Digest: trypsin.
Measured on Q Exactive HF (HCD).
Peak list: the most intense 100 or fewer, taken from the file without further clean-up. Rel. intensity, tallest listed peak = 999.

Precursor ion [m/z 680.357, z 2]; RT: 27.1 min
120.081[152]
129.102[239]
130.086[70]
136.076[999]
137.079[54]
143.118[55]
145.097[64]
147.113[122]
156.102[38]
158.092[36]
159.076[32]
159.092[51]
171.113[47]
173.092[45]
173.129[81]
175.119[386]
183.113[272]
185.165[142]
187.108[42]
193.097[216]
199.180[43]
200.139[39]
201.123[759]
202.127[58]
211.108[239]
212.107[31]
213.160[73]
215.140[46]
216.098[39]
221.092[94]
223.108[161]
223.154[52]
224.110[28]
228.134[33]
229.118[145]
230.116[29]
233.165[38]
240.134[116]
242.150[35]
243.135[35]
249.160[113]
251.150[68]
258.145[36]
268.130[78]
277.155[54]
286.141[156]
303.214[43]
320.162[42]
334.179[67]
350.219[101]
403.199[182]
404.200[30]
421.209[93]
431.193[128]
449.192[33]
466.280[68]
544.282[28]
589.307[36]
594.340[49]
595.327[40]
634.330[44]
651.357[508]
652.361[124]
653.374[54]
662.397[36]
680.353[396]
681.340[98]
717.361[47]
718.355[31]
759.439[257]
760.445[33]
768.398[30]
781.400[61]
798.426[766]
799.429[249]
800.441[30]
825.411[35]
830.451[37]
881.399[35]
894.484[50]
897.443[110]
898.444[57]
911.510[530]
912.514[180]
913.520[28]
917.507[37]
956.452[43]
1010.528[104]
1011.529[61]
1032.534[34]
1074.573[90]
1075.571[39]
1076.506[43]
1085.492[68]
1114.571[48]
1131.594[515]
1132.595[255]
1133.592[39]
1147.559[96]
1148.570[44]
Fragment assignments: y1+ 175.119; y2+ 303.214; y3+ 466.280; y4+ 594.340; y5+ 651.357; y6+ 798.426; y7+ 911.510; y8+ 1074.573; y9+ 1131.594; b2+ 229.118; b3+ 286.141; y1-NH3+ 158.092; y5-NH3+ 634.330; y6-NH3+ 781.400; y7-NH3+ 894.484; y9-NH3+ 1114.571; b2-H2O+ 211.108; b3-H2O+ 268.130; b4-H2O+ 431.193; b5-H2O+ 544.282; a2+ 201.123; a3+ 258.145; precursor++ 680.353; GY-CO internal 193.097; GY internal 221.092; YL-CO internal 249.160; YL internal 277.155; VGY internal 320.162; GYL internal 334.179; Imm-F 120.081; Imm-Y 136.076; Imm-Y M+1 137.079; a2+ M+1 202.127; y5+ M+1 652.361; y6+ M+1 799.429; y7+ M+1 912.514; y7+ M+2 913.520; y8+ M+1 1075.571; y9+ M+1 1132.595; y9+ M+2 1133.592
Likeliest peptide: EVGYLFGQYKR
Confidence in the match: 0.99
Not ruled out: none
Elemental formula: C64H94N16O17 | Theoretical neutral mass: 1358.6983 Da | Explained intensity: 66% | Cleavages seen: 9 of 10 | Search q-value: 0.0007